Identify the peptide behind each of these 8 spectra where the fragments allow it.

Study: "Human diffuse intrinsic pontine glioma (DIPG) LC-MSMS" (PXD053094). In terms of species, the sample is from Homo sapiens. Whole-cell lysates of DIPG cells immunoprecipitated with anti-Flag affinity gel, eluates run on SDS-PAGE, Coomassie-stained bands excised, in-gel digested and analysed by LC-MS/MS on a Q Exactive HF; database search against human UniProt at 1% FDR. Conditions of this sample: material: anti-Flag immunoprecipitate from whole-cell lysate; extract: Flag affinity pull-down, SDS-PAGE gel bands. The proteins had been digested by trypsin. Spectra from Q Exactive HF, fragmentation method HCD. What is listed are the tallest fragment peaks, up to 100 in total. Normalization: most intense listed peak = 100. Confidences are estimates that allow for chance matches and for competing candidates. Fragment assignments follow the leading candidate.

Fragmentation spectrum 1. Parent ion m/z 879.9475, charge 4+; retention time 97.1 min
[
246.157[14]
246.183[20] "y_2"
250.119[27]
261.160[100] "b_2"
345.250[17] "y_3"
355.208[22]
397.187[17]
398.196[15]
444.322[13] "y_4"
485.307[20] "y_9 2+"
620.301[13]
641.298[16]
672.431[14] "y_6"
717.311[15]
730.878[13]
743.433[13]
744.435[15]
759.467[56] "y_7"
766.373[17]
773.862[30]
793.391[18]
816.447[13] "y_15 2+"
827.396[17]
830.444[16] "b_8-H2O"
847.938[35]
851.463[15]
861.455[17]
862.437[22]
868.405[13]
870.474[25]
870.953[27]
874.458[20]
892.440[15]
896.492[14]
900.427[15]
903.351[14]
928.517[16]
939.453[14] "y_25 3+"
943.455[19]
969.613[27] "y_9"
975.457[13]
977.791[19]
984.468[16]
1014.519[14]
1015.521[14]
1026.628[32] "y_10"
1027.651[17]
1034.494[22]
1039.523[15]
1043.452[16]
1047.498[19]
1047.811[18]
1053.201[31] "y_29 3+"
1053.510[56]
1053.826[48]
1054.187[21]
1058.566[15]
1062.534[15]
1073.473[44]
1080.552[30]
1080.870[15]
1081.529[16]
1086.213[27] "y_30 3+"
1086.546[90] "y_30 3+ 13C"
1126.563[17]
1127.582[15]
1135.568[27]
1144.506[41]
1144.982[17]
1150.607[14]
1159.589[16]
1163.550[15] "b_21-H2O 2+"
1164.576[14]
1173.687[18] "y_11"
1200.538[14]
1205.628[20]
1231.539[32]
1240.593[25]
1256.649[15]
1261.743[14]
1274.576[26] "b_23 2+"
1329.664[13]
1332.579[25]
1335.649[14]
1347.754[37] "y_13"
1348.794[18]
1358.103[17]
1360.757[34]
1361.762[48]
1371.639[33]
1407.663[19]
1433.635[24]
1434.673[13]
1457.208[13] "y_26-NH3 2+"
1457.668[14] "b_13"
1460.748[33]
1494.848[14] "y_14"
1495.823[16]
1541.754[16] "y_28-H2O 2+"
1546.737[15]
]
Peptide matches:
1. LFVGGLNFNTDEQALEDHFSSFGPISEVVVVK with a sodium ion in place of a proton (+21.982 Da) (unlocalised): 0.40

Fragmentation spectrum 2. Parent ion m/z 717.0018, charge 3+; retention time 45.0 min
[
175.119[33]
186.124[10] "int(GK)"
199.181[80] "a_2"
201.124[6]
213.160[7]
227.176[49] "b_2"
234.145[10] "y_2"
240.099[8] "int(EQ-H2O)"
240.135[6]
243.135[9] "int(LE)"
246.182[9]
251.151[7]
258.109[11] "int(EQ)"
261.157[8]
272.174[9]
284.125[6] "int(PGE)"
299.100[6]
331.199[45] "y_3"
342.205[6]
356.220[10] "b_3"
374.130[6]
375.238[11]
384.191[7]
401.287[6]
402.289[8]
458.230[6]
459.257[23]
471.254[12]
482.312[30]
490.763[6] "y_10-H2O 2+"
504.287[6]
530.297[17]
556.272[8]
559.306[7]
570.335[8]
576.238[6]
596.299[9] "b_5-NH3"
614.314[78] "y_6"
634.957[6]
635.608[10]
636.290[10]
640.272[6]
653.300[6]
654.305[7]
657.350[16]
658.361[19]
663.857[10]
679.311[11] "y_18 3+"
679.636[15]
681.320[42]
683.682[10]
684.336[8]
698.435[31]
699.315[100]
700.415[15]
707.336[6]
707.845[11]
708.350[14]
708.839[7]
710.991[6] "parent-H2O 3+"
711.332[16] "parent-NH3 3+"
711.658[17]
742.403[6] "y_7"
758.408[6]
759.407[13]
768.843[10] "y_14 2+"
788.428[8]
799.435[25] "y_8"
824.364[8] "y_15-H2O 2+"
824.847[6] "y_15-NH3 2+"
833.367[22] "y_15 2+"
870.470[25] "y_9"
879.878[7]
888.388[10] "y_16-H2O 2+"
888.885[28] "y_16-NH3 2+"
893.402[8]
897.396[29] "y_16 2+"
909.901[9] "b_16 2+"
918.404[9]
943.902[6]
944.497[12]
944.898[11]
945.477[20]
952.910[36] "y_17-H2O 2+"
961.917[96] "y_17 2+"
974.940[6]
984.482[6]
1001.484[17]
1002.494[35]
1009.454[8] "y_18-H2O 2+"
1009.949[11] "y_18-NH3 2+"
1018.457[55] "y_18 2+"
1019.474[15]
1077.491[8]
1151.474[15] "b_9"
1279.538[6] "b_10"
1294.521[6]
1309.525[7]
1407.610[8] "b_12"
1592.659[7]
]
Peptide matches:
1. ILEQEEEEEQAGKPGEPSK with a sodium ion in place of a proton (+21.982 Da) (unlocalised): 0.90
Organism: Homo sapiens

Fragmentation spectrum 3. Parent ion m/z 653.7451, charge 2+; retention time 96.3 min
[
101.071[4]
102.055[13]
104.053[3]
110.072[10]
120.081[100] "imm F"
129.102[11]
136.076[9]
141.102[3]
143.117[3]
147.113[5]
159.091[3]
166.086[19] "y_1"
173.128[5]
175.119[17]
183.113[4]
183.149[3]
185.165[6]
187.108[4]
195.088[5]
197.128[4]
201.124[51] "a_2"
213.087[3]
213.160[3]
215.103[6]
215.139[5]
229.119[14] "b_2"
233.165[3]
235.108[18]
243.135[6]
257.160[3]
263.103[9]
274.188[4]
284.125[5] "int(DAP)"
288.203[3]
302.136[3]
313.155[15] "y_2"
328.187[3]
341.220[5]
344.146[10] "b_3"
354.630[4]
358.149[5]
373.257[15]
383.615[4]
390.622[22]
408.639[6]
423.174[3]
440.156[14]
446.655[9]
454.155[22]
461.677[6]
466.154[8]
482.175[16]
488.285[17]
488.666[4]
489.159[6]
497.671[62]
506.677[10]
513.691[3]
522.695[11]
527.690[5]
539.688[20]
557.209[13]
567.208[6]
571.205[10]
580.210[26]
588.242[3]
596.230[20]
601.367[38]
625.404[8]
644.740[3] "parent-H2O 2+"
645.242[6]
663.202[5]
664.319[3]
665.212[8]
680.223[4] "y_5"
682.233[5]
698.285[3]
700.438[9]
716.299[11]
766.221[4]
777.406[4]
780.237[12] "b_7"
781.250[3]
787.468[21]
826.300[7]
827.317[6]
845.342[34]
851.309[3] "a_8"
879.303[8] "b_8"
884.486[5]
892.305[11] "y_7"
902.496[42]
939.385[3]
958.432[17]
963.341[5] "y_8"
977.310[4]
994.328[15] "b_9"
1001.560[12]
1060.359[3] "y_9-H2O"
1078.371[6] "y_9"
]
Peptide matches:
1. DLDAPDDVDFF with a calcium ion in place of two protons (+37.947 Da) (unlocalised): 0.75

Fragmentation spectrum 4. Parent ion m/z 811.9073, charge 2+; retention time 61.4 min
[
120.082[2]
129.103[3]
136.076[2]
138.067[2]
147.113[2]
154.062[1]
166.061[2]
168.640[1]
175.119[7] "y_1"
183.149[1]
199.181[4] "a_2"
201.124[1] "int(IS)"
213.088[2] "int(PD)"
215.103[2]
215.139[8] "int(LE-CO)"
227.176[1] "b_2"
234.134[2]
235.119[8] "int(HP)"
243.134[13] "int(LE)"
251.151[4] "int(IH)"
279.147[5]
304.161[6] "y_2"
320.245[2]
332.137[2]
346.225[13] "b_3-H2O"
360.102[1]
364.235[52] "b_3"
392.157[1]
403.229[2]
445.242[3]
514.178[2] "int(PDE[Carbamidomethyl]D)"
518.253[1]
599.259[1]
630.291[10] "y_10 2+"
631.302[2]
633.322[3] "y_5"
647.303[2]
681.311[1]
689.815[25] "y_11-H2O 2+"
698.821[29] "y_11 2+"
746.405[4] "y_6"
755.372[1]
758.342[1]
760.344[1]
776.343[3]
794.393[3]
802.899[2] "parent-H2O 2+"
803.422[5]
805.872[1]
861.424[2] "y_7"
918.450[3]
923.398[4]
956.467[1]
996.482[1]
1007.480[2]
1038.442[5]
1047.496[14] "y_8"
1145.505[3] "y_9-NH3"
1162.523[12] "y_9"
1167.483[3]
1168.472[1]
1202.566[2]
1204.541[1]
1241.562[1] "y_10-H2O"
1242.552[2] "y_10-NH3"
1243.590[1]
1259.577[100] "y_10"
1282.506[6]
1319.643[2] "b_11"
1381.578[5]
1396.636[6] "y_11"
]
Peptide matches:
1. LIHPDE[Carbamidomethyl]DISLEER: 0.35
2. LIHPDED[Carbamidomethyl]ISLEER: 0.35
Positional isomers that this scan does not fully resolve.

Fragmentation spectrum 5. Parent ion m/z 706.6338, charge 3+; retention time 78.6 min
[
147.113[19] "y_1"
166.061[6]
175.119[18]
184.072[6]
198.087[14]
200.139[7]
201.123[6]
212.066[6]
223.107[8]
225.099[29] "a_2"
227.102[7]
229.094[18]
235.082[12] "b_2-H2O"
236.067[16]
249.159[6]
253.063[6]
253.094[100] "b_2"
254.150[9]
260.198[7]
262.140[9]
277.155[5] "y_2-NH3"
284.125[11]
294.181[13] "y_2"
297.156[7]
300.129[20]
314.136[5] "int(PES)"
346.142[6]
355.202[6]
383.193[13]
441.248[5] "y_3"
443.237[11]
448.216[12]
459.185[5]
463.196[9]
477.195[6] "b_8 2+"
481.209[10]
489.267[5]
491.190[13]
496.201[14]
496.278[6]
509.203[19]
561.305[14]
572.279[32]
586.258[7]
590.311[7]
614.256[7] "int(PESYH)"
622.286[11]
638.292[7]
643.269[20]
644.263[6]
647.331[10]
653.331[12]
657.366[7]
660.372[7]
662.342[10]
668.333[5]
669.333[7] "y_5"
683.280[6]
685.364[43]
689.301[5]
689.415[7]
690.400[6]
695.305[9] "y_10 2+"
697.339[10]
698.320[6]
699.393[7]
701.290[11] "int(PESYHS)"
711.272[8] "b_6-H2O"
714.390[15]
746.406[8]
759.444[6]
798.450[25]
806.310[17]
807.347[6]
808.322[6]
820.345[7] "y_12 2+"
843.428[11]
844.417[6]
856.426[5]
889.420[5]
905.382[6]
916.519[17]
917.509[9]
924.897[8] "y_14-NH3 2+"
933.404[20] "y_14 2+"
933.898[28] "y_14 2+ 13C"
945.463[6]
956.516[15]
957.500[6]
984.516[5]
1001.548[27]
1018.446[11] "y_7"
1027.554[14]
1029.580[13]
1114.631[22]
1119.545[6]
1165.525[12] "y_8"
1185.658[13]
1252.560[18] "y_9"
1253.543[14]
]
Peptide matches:
1. DHPESYHSFMW[Dioxidation]NNFFK: 0.50
2. DHPESYHSFM[Dioxidation]WNNFFK: 0.35
Positional isomers that this scan does not fully resolve.
Organism: Homo sapiens

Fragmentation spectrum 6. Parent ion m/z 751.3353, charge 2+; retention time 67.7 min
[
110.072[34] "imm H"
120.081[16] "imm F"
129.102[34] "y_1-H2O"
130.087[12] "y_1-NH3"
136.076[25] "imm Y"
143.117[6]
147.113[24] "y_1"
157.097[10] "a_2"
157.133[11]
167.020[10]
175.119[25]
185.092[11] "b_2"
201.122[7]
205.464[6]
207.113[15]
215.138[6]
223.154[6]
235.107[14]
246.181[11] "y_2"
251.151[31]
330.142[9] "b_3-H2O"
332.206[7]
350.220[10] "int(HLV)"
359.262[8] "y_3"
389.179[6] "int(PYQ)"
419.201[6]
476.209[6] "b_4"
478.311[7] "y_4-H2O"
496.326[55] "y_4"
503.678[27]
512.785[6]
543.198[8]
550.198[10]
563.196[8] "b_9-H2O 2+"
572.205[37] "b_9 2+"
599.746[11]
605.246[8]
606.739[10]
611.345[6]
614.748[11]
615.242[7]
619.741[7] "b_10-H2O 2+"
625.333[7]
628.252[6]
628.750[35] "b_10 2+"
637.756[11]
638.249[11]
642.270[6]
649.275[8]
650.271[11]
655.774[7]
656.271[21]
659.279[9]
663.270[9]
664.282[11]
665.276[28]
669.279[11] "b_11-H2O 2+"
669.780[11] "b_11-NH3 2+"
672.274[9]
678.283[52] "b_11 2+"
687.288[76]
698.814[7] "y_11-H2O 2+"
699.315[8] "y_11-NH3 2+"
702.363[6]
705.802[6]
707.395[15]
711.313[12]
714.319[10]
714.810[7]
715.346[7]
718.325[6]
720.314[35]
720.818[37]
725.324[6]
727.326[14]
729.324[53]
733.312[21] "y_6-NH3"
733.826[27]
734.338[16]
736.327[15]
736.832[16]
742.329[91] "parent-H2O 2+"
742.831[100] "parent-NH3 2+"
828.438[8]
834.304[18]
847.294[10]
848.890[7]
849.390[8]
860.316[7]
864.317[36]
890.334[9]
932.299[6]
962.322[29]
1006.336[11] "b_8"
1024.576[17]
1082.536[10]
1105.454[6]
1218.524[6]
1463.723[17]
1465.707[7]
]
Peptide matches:
1. SPYQEFTDHLVK with a calcium ion in place of two protons (+37.947 Da); the site is not settled: 0.90
Organism: Homo sapiens

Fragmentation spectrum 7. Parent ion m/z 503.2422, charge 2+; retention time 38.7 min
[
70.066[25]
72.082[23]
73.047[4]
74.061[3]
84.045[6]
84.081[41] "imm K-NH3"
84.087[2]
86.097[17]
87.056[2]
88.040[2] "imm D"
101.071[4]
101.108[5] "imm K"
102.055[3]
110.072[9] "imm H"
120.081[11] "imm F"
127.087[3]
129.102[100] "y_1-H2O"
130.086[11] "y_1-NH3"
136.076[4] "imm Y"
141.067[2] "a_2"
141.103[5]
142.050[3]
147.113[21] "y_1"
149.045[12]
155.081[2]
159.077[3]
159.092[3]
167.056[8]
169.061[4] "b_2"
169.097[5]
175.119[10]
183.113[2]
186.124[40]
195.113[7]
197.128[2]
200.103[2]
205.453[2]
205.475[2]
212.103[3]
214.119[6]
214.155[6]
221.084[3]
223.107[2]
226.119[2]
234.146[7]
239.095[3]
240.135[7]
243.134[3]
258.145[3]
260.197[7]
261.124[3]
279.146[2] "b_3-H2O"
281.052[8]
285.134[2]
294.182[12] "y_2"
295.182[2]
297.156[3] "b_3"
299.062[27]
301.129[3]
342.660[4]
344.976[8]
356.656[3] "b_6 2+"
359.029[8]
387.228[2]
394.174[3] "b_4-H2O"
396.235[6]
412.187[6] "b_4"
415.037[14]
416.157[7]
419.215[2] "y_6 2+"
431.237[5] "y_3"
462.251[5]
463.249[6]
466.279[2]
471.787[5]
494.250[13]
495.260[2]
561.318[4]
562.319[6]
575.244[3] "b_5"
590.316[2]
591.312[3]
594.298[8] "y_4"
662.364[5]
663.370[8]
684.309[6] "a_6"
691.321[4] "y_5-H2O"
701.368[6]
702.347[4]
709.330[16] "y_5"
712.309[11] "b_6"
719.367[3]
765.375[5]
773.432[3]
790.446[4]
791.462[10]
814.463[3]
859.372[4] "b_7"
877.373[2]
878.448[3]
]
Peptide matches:
1. AD[Dehydrated]KDYHFK: 0.90
Monoisotopic mass: 1004.4716 Da | Bonds covered: 6 of 7 | Organism: Homo sapiens

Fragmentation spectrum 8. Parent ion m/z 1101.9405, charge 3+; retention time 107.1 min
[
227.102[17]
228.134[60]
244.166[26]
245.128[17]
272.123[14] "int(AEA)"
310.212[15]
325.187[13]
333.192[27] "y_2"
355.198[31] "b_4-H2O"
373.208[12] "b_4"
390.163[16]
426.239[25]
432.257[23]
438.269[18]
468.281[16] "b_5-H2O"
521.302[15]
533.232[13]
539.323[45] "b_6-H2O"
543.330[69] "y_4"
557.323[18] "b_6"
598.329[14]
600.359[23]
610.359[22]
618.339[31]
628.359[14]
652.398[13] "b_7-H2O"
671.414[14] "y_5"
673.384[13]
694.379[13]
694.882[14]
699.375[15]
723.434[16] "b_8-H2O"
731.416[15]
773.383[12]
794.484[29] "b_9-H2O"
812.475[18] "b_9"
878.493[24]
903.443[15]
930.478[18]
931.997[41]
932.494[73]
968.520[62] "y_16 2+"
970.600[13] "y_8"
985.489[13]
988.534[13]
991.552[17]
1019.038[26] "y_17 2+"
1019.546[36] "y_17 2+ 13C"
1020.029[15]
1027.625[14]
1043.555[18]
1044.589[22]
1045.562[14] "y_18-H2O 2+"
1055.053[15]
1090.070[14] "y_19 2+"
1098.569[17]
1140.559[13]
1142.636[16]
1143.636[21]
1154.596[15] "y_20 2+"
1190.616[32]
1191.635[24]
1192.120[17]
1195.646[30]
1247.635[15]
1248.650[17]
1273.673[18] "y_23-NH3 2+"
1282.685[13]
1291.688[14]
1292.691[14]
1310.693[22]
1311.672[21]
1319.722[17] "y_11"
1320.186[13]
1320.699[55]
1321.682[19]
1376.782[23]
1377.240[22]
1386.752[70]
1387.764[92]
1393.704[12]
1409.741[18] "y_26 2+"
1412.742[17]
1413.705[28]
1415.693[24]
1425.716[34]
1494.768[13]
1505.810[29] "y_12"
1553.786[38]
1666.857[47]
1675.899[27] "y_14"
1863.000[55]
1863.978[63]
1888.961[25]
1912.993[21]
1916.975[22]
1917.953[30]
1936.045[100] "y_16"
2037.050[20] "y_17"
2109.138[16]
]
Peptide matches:
1. TISALAIAALAEAATPYGIE[Carbamidomethyl]SFDSVLKPLWK: 0.55
2. TISALAIAALAEAATPYGIESFD[Carbamidomethyl]SVLKPLWK: 0.15
Positional isomers that this scan does not fully resolve.